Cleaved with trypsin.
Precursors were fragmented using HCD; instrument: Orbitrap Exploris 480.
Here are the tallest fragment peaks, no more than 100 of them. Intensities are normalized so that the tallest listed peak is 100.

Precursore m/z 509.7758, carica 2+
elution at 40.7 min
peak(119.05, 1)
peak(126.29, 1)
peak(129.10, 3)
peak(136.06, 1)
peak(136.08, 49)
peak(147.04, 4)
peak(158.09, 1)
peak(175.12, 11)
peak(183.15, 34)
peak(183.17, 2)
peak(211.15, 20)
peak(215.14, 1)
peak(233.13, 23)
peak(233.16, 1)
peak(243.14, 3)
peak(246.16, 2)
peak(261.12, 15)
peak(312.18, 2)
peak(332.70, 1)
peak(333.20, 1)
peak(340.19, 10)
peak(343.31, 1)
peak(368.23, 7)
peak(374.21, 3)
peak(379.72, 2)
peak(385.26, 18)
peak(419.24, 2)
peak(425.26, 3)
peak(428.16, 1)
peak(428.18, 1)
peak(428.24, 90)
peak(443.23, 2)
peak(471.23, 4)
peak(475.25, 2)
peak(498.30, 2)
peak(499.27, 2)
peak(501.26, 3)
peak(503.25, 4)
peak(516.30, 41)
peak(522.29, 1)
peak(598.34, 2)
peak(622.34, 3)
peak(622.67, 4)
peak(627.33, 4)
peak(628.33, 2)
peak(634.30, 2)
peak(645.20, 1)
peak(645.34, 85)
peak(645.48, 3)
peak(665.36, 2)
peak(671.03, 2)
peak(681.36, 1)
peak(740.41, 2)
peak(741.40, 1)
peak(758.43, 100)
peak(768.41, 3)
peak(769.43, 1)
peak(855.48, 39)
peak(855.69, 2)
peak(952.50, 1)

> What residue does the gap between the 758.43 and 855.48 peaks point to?
Gap 97.05: proline (P), residue mass 97.05.

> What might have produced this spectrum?
YPLEMPLR
How sure: firm
Not ruled out: -

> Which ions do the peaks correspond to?
m/z 136.08: imm. Y
m/z 158.09: y1-NH3
m/z 175.12: y1
m/z 183.15: int(PL-CO)
m/z 211.15: int(PL)
m/z 215.14: int(LE-CO)
m/z 233.13: a2
m/z 243.14: int(LE)
m/z 261.12: b2
m/z 340.19: int(PLE)
m/z 368.23: y3-NH3
m/z 374.21: b3
m/z 379.72: y6²⁺
m/z 385.26: y3
m/z 419.24: y7-H2O²⁺
m/z 428.24: y7²⁺
m/z 471.23: int(PLEM)
m/z 499.27: y4-NH3
m/z 501.26: precursor-NH3²⁺
m/z 503.25: b4
m/z 516.30: y4
m/z 627.33: y5-H2O
m/z 634.30: b5
m/z 645.34: y5
m/z 740.41: y6-H2O
m/z 741.40: y6-NH3
m/z 758.43: y6
m/z 855.48: y7